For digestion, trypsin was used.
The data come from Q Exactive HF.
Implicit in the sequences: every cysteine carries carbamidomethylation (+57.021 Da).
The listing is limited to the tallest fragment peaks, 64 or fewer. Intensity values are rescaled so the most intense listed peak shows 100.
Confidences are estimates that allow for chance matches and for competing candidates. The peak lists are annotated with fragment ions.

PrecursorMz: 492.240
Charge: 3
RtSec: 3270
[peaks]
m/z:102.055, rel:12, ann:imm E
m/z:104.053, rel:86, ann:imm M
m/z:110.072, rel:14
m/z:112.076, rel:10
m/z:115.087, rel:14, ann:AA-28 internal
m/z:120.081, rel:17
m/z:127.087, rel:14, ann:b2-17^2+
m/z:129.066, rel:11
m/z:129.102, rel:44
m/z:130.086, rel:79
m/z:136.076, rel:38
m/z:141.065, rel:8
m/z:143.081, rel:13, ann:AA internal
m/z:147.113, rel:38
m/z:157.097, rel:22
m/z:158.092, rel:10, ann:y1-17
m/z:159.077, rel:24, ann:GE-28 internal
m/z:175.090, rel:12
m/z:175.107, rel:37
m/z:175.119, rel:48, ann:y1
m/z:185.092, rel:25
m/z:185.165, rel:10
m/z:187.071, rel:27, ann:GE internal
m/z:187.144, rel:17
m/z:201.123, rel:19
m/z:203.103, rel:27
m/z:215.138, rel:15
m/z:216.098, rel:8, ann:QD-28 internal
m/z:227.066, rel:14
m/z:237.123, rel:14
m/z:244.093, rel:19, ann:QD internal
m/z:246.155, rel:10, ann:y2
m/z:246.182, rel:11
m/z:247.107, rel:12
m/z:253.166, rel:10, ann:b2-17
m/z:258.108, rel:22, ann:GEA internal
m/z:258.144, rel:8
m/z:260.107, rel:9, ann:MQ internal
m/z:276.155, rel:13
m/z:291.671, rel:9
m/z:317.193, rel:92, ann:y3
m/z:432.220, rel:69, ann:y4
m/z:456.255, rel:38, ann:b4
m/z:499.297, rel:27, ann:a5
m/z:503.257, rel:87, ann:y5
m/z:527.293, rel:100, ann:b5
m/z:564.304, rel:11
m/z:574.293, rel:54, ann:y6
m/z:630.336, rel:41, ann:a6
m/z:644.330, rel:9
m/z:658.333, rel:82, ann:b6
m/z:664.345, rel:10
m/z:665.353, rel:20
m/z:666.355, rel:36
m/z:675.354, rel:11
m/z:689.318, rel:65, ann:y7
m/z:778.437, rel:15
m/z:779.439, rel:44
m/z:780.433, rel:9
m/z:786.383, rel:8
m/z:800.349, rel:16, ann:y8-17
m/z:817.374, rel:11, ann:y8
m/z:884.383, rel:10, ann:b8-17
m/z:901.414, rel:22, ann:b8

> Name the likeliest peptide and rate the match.
LRGEAMQDAADAAR
Confidence: 99%

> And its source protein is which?
Malonyltransferase (MT2, I1MZV4), residues 171 to 184.

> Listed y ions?
y1, y2, y3, y4, y5, y6, y7 and y8.

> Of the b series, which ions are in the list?
b4, b5, b6 and b8.

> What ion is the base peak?
That peak, m/z 527.293, is b5: the first 5 residues (LRGEA), charge 1+.